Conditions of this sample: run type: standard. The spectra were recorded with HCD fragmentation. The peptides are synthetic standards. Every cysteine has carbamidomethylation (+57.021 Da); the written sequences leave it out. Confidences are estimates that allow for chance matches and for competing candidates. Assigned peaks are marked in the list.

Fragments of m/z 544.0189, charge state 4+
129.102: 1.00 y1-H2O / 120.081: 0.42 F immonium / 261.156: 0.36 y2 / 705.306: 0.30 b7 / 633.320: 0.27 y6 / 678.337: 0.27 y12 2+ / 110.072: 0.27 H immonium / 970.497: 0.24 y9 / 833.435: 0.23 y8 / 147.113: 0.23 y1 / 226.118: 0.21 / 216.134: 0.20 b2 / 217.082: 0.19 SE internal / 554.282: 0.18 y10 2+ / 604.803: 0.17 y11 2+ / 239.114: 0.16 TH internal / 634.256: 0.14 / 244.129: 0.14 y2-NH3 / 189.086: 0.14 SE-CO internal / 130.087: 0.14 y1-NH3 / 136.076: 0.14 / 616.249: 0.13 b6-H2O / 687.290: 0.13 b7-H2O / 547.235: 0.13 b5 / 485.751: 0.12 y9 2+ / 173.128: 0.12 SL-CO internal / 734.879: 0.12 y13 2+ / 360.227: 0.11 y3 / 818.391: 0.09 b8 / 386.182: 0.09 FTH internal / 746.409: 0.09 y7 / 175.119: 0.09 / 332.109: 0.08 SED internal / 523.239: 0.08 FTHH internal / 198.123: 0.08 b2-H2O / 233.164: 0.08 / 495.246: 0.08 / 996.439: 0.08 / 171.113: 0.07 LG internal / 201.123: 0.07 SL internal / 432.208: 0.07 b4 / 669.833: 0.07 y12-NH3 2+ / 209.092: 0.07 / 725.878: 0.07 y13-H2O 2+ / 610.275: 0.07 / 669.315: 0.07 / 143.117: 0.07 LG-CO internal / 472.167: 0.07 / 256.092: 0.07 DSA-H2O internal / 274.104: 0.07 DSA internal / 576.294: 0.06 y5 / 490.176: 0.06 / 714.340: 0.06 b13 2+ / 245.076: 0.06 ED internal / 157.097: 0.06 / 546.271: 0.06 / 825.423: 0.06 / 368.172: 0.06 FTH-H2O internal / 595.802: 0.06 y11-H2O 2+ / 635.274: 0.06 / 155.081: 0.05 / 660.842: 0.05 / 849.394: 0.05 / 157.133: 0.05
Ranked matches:
1. SKSEDSALFTHHSLGSEVNK	0.99
Calculated mass: 2172.0447 Da
Share of listed intensity explained: 82%
Bond coverage: 15 of 19
Observed mass: 2172.046 Da
Residues whose order the peaks leave open: S1-K2, S3-E4, S6-A7, S16-E17